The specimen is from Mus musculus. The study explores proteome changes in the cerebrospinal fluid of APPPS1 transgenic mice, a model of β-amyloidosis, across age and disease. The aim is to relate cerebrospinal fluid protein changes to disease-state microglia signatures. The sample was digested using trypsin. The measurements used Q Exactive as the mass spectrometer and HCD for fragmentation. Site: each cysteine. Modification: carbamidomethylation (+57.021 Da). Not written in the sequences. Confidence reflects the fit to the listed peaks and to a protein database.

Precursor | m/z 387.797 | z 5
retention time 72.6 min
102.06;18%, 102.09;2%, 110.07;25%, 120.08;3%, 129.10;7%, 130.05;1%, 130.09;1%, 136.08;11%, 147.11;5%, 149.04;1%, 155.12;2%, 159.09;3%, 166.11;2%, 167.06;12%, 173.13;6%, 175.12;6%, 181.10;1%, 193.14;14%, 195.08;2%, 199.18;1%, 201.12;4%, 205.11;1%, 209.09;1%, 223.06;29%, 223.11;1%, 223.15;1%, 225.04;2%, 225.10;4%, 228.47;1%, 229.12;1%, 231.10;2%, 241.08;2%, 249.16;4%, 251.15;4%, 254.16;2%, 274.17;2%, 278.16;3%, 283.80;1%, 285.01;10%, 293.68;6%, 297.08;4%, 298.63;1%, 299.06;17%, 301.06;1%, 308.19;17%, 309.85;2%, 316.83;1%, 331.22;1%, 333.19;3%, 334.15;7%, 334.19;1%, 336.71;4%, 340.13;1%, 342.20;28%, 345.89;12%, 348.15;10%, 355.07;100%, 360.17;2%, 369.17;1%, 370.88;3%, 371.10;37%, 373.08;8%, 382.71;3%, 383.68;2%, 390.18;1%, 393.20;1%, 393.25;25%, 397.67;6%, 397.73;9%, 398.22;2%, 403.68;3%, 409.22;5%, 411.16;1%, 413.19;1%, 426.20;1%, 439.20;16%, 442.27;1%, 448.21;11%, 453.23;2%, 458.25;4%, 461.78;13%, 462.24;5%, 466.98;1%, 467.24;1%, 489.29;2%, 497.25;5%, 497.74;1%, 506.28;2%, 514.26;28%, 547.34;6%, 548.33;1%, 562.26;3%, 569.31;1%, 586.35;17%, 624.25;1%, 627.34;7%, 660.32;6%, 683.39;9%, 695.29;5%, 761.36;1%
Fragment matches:
ion	m/z
imm(E)	102.06
imm(H)	110.07
imm(F)	120.08
y1-H2O+	129.10
y1-NH3+	130.09
y1+	147.11
imm(W)	159.09
y5+++	228.47
y4++	293.68
y2+	333.19
internal SHD	340.13
y5++	342.20
b6++	348.15
b4+	411.16
b8-H2O++	439.20
b8++	448.21
y7-H2O++	462.24
y3+	489.29
b9++	497.74
b10++	562.26
y4-NH3+	569.31
y4+	586.35
y5+	683.39
b6+	695.29
Peptide: ASHDFHVTVEEPPRWK, 99%
Elemental formula: C88H127N25O25
Explained intensity: 27%
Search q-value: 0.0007
From protein: Neural cell adhesion molecule L1-like protein (Chl1, P70232)
Organism: Mus musculus
Neutral mass: 1933.949 Da
Order not shown by the fragments: A1-D4, F5-H6, V7-T8